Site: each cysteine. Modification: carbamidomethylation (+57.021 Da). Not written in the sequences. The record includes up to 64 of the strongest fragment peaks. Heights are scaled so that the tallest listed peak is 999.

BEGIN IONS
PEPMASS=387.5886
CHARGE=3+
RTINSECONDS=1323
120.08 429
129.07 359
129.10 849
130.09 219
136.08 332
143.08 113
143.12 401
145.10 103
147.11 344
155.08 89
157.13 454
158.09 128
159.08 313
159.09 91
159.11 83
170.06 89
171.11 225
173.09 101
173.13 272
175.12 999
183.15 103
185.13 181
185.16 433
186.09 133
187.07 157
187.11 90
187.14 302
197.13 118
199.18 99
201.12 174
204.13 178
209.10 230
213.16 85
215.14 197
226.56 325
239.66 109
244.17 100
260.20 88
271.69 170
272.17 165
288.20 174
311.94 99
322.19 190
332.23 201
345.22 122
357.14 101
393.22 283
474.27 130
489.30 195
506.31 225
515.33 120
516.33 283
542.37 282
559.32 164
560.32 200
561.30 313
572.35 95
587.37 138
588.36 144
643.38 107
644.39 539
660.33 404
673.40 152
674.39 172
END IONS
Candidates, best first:
1. IAHALLPIKGK (0.50)
2. IAHAILPIKGK (0.50)
Neutral mass: 1159.744 Da
Marked peaks for the leading candidate: y1 = 147.11, y2 = 204.13, y3 = 332.23, y5 = 542.37, y5 2+ = 271.69, b2 = 185.13, b3 = 322.19, b4 = 393.22, b5 = 506.31, y1-H2O = 129.10, y1-NH3 = 130.09, y2-NH3 = 187.11, a2 = 157.13

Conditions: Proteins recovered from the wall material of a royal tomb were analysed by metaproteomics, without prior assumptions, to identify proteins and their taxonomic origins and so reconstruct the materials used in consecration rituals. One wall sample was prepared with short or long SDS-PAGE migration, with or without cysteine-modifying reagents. Recorded for this sample: material: tomb wall material. Cleavage enzyme: trypsin. Instrument | Orbitrap Exploris 480.